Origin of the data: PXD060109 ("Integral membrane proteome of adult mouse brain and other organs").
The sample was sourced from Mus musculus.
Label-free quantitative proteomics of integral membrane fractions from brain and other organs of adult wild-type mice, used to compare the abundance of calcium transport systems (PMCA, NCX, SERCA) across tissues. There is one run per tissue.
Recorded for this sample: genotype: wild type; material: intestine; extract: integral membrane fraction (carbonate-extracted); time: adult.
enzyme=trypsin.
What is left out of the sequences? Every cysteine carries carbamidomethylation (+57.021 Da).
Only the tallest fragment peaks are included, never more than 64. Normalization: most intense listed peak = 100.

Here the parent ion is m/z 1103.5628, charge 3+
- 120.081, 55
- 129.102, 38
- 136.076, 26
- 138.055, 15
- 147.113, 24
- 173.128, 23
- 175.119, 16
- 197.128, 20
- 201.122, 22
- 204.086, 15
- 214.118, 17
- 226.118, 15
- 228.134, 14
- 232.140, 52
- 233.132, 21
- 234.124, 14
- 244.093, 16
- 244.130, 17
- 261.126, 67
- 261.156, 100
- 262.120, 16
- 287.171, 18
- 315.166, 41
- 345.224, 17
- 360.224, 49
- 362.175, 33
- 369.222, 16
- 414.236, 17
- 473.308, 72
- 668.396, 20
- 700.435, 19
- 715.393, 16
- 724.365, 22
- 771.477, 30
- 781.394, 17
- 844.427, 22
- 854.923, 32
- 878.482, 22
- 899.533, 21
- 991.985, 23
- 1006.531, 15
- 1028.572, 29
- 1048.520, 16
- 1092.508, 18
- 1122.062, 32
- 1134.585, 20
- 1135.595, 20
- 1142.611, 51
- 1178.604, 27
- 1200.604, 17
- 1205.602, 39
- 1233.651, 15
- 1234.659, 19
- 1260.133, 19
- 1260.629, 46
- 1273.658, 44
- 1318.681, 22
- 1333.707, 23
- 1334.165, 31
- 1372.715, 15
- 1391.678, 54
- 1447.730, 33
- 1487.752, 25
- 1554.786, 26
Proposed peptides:
- M(+15.99)LTPTFHFTILENFLDVMNEQANILVNK (99%)
Mods: oxidation on M1 | Formula: C150H234N36O44S2 | Calculated monoisotopic mass: 3307.6621 Da | Error: +1.3 ppm | Matched intensity: 56% | Bonds covered: 20 of 27 | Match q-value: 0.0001 | Order not shown by the fragments: M1-L2, P4-T9, N23-I24
Marked peaks:
- 120.081, 55 = F immonium
- 129.102, 38 = y1-H2O
- 136.076, 26 = n/a
- 138.055, 15 = n/a
- 147.113, 24 = y1
- 173.128, 23 = n/a
- 175.119, 16 = n/a
- 197.128, 20 = b2-CH4SO
- 201.122, 22 = n/a
- 204.086, 15 = n/a
- 214.118, 17 = internal VN
- 226.118, 15 = n/a
- 228.134, 14 = internal NI
- 232.140, 52 = n/a
- 233.132, 21 = a2
- 234.124, 14 = internal NF-CO
- 244.093, 16 = internal EN
- 244.130, 17 = y2-NH3
- 261.126, 67 = b2
- 261.156, 100 = y2
- 262.120, 16 = internal NF
- 287.171, 18 = n/a
- 315.166, 41 = n/a
- 345.224, 17 = n/a
- 360.224, 49 = y3
- 362.175, 33 = b3
- 369.222, 16 = n/a
- 414.236, 17 = n/a
- 473.308, 72 = y4
- 668.396, 20 = n/a
- 700.435, 19 = y6
- 715.393, 16 = n/a
- 724.365, 22 = b12++
- 771.477, 30 = y7
- 781.394, 17 = b13++
- 844.427, 22 = n/a
- 854.923, 32 = b14++
- 878.482, 22 = n/a
- 899.533, 21 = y8
- 991.985, 23 = n/a
- 1006.531, 15 = n/a
- 1028.572, 29 = y9
- 1048.520, 16 = n/a
- 1092.508, 18 = b9
- 1122.062, 32 = n/a
- 1134.585, 20 = n/a
- 1135.595, 20 = n/a
- 1142.611, 51 = y10
- 1178.604, 27 = n/a
- 1200.604, 17 = n/a
- 1205.602, 39 = b10
- 1233.651, 15 = n/a
- 1234.659, 19 = n/a
- 1260.133, 19 = n/a
- 1260.629, 46 = n/a
- 1273.658, 44 = y11
- 1318.681, 22 = b11
- 1333.707, 23 = n/a
- 1334.165, 31 = n/a
- 1372.715, 15 = y12
- 1391.678, 54 = n/a
- 1447.730, 33 = b12
- 1487.752, 25 = y13
- 1554.786, 26 = n/a